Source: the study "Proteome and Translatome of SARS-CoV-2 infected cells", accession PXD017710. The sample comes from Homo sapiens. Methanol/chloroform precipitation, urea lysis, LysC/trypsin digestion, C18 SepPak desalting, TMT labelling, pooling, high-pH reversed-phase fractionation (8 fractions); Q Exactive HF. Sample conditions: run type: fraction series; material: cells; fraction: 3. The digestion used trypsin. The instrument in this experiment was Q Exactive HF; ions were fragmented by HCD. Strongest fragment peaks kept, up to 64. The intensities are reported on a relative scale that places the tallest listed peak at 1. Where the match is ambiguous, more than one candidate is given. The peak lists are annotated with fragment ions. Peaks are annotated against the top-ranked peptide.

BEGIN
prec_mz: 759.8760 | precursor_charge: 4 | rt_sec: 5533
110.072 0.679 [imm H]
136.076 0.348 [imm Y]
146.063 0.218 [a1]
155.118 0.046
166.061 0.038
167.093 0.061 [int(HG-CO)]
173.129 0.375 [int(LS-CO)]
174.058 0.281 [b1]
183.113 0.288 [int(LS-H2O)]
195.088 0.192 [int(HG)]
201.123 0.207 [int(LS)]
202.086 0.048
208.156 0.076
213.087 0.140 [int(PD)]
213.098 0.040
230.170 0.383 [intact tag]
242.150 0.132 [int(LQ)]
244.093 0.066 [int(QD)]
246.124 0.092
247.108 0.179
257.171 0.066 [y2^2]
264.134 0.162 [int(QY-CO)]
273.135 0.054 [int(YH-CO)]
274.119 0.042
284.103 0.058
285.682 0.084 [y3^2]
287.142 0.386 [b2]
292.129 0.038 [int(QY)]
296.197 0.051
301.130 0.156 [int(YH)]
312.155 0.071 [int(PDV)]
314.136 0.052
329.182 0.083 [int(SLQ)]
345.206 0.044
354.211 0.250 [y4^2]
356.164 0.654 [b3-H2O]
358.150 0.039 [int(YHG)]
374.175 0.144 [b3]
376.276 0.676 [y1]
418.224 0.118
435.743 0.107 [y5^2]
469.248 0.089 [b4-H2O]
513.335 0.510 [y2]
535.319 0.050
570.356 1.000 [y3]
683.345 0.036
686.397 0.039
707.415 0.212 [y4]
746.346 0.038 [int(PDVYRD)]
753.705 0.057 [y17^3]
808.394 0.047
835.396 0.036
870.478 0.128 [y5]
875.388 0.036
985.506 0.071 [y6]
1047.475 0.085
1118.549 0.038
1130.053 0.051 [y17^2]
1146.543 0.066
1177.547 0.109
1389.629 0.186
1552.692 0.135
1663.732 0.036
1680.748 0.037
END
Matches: {"[Acetyl]-MLSLQYPDVYRDETAVQDYHGHK[TMT6plex]": 0.90}
Modified residues: acetylation on the N-terminus and a TMT 6/10/11-plex tag on K23
Calculated monoisotopic mass: 3035.4650 Da
Precursor error: +3.3 ppm
Intensity explained: 82%
Cleavages seen: 10 of 22
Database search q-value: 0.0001
Neutral mass: 3035.475 Da